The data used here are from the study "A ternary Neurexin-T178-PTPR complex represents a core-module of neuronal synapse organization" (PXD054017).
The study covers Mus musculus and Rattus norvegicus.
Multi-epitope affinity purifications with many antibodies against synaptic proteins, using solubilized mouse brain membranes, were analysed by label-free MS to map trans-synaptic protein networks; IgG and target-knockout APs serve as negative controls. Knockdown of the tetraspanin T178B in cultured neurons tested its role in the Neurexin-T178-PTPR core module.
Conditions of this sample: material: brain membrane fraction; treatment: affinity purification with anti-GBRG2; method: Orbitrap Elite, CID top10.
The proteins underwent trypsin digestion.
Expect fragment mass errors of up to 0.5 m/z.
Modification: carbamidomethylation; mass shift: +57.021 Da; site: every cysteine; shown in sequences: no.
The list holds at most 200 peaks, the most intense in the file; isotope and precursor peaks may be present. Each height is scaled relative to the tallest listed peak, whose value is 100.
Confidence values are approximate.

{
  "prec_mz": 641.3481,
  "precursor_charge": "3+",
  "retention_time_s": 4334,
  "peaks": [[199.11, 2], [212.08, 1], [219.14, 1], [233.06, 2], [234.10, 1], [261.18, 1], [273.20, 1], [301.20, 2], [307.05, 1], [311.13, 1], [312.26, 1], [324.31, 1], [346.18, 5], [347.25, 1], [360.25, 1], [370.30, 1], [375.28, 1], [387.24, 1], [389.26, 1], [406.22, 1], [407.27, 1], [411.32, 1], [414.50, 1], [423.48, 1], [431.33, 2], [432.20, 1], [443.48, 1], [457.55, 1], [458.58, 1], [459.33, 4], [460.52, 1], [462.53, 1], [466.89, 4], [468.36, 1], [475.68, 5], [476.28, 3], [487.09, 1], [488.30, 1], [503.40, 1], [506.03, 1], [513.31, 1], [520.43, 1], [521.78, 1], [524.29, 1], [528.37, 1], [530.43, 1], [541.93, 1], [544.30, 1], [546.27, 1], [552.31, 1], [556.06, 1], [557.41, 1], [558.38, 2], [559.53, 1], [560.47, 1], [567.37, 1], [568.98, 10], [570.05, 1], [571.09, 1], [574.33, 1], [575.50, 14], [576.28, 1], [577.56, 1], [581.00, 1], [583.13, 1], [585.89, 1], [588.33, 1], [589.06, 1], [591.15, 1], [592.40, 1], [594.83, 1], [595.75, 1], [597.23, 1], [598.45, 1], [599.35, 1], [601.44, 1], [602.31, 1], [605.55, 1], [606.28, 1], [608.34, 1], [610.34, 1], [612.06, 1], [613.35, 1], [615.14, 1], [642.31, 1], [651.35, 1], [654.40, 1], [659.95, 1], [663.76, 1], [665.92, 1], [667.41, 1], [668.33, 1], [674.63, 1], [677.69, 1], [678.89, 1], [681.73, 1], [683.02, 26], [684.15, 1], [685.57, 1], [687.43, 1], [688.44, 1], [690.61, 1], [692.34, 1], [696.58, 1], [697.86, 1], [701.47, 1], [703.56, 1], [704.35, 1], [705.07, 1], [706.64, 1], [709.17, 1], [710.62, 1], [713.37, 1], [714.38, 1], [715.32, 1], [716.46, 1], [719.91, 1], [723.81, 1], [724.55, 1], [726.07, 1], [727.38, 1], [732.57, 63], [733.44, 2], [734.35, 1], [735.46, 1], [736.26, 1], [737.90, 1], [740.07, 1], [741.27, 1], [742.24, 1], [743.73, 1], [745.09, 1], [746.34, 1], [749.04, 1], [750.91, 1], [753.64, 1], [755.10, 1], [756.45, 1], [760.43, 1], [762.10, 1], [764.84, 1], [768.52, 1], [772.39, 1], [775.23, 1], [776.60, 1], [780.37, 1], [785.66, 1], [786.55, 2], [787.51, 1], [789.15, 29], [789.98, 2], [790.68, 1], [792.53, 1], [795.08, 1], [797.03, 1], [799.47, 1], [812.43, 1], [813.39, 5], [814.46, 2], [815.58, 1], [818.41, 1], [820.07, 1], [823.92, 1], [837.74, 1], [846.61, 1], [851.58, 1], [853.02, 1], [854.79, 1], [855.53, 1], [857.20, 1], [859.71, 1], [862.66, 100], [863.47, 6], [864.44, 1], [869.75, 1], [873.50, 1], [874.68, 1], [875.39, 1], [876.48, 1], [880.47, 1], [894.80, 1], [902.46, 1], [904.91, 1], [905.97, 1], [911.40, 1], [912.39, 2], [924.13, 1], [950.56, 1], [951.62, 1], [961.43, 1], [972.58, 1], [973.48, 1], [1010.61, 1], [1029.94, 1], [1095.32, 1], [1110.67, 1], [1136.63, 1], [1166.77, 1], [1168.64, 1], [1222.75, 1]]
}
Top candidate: VVFIVDLWHPNVAGAER
How sure: very strong
Mods: none
Elemental formula: C90H136N24O23
Calculated mass: 1921.0210 Da
Precursor mass error: +0.8 ppm
Intensity explained: 71%
Bonds covered: 8 of 16
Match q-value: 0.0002
Assigned peaks:
mz,ion
346.18,b3
431.33,a4
459.33,b4
460.52,b4 iso1
466.89,y9-H2O(2+)
475.68,y9(2+)
558.38,b5
559.53,b5 iso1
568.98,y10(2+)
575.50,y15(3+)
683.02,y12(2+)
732.57,y13(2+)
786.55,b7
787.51,b7 iso1
789.15,y14(2+)
813.39,y8
814.46,y8 iso1
862.66,y15(2+)
912.39,y16(2+)